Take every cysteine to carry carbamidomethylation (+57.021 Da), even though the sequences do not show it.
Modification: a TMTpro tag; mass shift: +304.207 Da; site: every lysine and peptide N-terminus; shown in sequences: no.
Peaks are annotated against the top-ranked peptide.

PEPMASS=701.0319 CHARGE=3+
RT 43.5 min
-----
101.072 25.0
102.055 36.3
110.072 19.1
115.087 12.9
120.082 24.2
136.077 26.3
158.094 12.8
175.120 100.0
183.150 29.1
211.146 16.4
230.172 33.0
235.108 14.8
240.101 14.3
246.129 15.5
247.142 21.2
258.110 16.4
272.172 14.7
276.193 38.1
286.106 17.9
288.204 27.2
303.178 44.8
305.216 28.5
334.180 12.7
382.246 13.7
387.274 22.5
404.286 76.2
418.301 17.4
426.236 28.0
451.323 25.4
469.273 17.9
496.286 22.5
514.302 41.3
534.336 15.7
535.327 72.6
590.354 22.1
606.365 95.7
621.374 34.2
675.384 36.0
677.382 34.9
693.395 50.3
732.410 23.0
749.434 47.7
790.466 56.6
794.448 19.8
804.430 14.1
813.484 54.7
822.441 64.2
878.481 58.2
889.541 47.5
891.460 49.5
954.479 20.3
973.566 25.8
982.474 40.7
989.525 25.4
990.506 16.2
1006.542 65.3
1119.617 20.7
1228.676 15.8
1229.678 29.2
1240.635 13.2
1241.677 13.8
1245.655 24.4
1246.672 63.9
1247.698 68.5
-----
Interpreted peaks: 175.120 y1 +R, 288.204 y2 +I, 387.274 y3 +V, 534.336 y4 +F, 621.374 y5 +S, 749.434 y6 +Q, 878.481 y7 +E, 1006.542 y8 +Q, 1119.617 y9 +I, 404.286 b1 +V, 535.327 b2 +M, 606.365 b3 +A, 693.395 b4 +S, 822.441 b5 +E, 982.474 b6 +C, 158.094 y1-NH3, 732.410 y6-NH3, 989.525 y8-NH3, 675.384 b4-H2O, 804.430 b5-H2O, 794.448 a5, 954.479 a6, 235.108 int(SF), 240.101 int(QE-H2O), 258.110 int(QE), 334.180 int(SFV), 101.072 immonium Q, 102.055 immonium E, 120.082 immonium F, 305.216 tag ion
ID: VMASECIQEQSFVIR
Assignment confidence: very high
Chemical formula: C84[13C]7H150N22[15N]2O28S2
Theoretical neutral mass: 2100.0668 Da
Mass error: +3.3 ppm
Share of listed intensity explained: 53%
Cleavages seen: 14 of 14
Organism: Mus musculus
Precursor neutral mass: 2100.074 Da

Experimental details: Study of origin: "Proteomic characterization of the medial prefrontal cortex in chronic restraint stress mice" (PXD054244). Taxon: Mus musculus. Recorded for this sample: material: medial prefrontal cortex. The peptides come from proteins digested with trypsin. Spectrometer: Orbitrap Fusion Lumos.